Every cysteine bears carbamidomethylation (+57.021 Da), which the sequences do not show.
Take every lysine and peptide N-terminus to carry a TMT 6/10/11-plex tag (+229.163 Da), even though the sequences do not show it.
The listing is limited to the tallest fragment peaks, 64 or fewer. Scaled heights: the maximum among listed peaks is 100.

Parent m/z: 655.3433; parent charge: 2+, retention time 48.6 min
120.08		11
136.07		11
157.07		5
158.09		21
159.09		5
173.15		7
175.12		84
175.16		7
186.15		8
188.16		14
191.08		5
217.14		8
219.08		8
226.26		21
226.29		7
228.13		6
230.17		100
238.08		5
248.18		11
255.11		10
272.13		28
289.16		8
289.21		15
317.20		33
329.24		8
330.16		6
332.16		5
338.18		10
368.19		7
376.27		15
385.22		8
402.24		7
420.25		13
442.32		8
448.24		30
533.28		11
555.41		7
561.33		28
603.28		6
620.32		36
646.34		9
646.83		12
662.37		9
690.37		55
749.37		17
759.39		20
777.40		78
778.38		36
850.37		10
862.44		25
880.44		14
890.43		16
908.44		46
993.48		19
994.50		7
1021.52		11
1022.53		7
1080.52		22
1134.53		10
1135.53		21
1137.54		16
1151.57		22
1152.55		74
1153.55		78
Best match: SMLESMLNR (firm)
PTMs: only the fixed ones | Molecular formula: C51[13C]4H97N14[15N]O17S2 | Monoisotopic mass: 1308.6733 Da | Mass error: -0.9 ppm | Bonds covered: 8 of 8 | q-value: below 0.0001
Peak labels:
158.09	y1-17
175.12	y1
191.08	int. SM-28
219.08	int. SM
228.13	int. LN
230.17	whole tag
272.13	y2-17
289.16	y2
289.21	a1
317.20	b1
330.16	int. LES
385.22	y3-17
402.24	y3
420.25	a2
448.24	b2
533.28	y4
561.33	b3
603.28	y5-17
620.32	y5
646.34	p-18^2+
646.83	p-17^2+
662.37	a4
690.37	b4
759.39	b5-18
777.40	b5
862.44	y7
880.44	a6
890.43	b6-18
908.44	b6
993.48	y8
1021.52	b7

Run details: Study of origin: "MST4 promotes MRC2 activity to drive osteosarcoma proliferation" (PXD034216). The sample under study is from Homo sapiens. Conditions of this sample: strain: SaOS-2; material: osteosarcoma cells; tmt mix: MST4 overexpression and empty vector control, three replicates each. Digestion of the proteins employed trypsin. Note that the data were acquired on Orbitrap Fusion with HCD fragmentation.